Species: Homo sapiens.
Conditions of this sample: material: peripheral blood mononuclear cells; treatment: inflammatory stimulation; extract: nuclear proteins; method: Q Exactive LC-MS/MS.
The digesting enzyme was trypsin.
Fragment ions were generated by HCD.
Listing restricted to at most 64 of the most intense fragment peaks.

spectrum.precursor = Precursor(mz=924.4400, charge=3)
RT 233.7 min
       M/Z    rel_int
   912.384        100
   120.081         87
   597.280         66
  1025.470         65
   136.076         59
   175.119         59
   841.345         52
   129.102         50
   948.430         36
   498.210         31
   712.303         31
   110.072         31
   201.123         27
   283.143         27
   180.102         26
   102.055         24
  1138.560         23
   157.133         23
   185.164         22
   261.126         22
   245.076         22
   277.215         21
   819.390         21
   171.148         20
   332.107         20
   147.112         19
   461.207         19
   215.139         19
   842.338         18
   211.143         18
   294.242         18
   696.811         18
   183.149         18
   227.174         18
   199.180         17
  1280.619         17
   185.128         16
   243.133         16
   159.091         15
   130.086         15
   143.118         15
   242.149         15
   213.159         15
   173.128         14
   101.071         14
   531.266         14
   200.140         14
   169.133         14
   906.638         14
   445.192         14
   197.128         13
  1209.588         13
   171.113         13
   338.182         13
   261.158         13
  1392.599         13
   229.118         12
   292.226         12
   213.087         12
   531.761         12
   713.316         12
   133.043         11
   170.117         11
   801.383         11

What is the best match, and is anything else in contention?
{"LM[Oxidation]AESTGLELSDEVAALLAEDVC[Carbamidomethyl]YR": "99%"}

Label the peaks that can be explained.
{"175.119": "y(1)", "338.182": "y(2)", "498.210": "y(3)", "597.280": "y(4)", "712.303": "y(5)", "841.345": "y(6)", "912.384": "y(7)", "1025.470": "y(8)", "1138.560": "y(9)", "1209.588": "y(10)", "1280.619": "y(11)", "261.126": "b(2)", "461.207": "b(4)", "819.390": "b(8)", "948.430": "b(9)", "1392.599": "b(13)", "197.128": "b(2)-64", "801.383": "b(8)-18", "143.118": "int(GL-28)", "157.133": "int(AL-28)", "171.113": "int(GL)", "173.128": "int(LS-28)", "185.128": "int(AL)", "199.180": "int(LL-28)", "201.123": "int(LS)", "215.139": "int(LE-28)", "227.174": "int(LL)", "229.118": "int(EV)", "242.149": "int(VAA)", "243.133": "int(LE)", "245.076": "int(DE)", "332.107": "int(SDE)", "445.192": "int(ELSD)", "102.055": "immonium E", "133.043": "immonium C(cam)", "136.076": "immonium Y"}